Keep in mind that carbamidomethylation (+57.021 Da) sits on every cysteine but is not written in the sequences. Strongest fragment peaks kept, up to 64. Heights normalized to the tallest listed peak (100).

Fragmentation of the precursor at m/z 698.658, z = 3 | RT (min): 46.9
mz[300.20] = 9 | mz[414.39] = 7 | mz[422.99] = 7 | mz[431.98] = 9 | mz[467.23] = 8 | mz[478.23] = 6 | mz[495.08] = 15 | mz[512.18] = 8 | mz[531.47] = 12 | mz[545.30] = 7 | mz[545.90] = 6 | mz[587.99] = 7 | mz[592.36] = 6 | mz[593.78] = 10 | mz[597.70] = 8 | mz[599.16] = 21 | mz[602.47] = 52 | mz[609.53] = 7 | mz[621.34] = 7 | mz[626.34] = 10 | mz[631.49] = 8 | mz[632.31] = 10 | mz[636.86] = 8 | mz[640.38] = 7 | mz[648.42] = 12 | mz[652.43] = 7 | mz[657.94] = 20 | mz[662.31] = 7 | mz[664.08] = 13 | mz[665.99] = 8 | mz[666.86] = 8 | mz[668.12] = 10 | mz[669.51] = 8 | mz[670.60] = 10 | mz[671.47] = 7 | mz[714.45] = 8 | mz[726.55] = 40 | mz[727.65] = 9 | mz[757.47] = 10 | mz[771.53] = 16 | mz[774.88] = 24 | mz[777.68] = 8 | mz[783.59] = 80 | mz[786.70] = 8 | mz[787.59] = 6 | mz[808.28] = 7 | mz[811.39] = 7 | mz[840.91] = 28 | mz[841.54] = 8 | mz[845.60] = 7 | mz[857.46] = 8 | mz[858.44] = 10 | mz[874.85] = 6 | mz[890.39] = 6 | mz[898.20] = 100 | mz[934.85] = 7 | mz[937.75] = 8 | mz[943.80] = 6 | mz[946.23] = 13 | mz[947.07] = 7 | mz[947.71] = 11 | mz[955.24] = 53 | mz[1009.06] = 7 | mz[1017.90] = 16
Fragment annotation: y4 531.47 | y7²⁺ +SED 431.98 | y9²⁺ +QV 545.30 | y10²⁺ +N 602.47 | y12²⁺ +TF 726.55 | y13²⁺ +N 783.59 | y14²⁺ +D 840.91 | y15²⁺ +N 898.20 | y15³⁺ 599.16 | y16²⁺ +N 955.24 | b3 +ANN 300.20 | y6-H2O 757.47 | y11-H2O²⁺ 666.86 | b5-NH3 512.18
Candidates:
1. ANNNDNTFNQVSEDLRSR (prob. 99%)
Modified residues: none; Calculated monoisotopic mass: 2092.9522 Da; Explained intensity: 49%; Bond coverage: 9 of 17; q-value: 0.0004

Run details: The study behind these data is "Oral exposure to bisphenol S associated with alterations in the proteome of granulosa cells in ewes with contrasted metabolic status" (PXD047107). The sample under study is from Ovis aries. Sample conditions: strain: Ile-de-France; material: granulosa cells from preovulatory follicles; fraction: gel band 1. The digesting enzyme was trypsin. Instrument: LTQ Orbitrap Velos. The fragment scans are low resolution (about ±0.5 m/z).